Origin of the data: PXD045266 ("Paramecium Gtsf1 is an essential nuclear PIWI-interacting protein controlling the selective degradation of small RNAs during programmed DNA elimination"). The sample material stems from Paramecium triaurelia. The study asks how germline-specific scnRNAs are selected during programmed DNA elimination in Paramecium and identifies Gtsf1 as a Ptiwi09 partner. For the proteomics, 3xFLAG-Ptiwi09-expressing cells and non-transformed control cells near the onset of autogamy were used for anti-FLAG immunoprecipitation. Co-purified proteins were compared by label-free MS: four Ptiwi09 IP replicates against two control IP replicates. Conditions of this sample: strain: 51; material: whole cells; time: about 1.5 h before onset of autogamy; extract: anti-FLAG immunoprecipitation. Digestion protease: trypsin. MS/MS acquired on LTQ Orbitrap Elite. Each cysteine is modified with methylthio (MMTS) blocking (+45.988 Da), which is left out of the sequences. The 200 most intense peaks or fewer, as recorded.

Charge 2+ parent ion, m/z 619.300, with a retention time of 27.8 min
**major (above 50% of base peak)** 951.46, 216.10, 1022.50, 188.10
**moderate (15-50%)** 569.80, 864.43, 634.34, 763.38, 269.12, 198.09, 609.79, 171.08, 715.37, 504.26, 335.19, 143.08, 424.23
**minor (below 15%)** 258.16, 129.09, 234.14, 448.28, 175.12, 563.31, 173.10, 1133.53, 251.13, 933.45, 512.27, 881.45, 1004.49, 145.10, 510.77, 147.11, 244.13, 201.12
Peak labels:
* 147.11 = y1 +K
* 234.14 = y2 +S
* 335.19 = y3 +T
* 448.28 = y4 +L
* 563.31 = y5 +D
* 634.34 = y6 +A
* 763.38 = y7 +E
* 864.43 = y8 +T
* 951.46 = y9 +S
* 1022.50 = y10 +A
* 216.10 = b2 +NT
* 933.45 = y9-H2O
* 1004.49 = y10-H2O
* 198.09 = b2-H2O
* 269.12 = b3-H2O
* 188.10 = a2
Top hit: NTASTEADLTSK (very high, 99%)
PTMs: none; Formula: C49H84N14O23; Calculated monoisotopic mass: 1236.5834 Da; Bonds covered: 10 of 11; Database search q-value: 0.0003; Order not fixed by the main ion series: N1-T2